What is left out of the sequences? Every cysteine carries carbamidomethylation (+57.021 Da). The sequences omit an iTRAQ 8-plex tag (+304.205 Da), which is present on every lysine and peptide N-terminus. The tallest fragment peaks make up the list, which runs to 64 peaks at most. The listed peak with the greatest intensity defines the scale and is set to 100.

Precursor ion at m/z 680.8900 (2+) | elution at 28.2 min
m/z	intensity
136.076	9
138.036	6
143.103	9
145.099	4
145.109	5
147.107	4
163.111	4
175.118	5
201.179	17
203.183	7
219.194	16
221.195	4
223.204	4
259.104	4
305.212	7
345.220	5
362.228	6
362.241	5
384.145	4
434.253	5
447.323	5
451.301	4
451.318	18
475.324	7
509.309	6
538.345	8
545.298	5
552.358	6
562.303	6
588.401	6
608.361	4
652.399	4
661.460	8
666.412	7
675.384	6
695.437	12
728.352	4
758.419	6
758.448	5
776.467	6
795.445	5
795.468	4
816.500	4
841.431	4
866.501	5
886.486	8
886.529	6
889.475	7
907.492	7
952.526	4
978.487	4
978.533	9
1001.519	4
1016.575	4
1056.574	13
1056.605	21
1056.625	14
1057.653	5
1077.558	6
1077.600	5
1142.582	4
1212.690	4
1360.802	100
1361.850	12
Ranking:
- GILVEAELGR (confidence 0.90)
Molecular formula: C53[13C]7H105N16[15N]O18 | Error: -27.5 ppm | Share of listed intensity explained: 30% | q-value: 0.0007 | Precursor neutral mass: 1359.765 Da | Stretches of unproven order: V4-E5, A6-E7, L8-G9
Fragment ions: 1360.802 is precursor, 886.486 is y8, 305.212 is whole tag, 362.228 is b1, 588.401 is b3, 175.118 is y1, 447.323 is a2, 545.298 is y5, 345.220 is y3, 1016.575 is b7, 816.500 is b5

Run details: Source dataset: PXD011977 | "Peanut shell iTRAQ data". Sampled organism(s): Arachis hypogaea. Conditions of this sample: run type: fraction series; material: shell; extract: high-pH reversed-phase peptide fraction; itraq channels: mixed treatment conditions. Protein cleavage by trypsin. Instrument: TripleTOF 5600.